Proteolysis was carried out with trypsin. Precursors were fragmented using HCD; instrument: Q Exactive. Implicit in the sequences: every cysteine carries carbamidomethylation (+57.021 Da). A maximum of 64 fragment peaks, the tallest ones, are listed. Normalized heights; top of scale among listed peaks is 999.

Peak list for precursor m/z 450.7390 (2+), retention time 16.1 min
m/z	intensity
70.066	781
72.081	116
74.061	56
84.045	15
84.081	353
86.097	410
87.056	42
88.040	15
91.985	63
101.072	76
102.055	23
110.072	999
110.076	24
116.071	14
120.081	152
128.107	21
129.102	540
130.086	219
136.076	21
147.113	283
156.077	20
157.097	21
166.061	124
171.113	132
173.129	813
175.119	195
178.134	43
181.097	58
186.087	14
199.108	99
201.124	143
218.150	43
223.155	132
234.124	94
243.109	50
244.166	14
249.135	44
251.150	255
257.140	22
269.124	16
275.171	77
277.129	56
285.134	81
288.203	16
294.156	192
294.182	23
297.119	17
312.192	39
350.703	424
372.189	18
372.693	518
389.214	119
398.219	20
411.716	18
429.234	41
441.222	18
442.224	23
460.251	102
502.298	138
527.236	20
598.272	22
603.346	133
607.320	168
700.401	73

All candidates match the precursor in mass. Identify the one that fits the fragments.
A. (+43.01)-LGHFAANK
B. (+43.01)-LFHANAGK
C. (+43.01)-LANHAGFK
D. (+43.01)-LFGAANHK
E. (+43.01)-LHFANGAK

(+43.01)-LHFANGAK, option E. The number of matched b and y ions is 3 for A, 7 for B, 4 for C, 4 for D and 10 for E.

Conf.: good, 90%
Peaks accounted for: Imm-K-NH3 at 84.081; Imm-L/I at 86.097; Imm-N at 87.056; Imm-H at 110.072; Imm-F at 120.081; a1 at 129.102; y1-NH3 at 130.086; y1 at 147.113; b1 at 157.097; internal AN at 186.087; y2-NH3 at 201.124; y2 at 218.150; internal ANG at 243.109; internal HF-CO at 257.140; y3 at 275.171; internal HF at 285.134; b2 at 294.156; y4-NH3 at 372.189; y7++ at 372.693; y4 at 389.214; b3 at 441.222; precursor-NH3++ at 442.224; y5 at 460.251; y6 at 607.320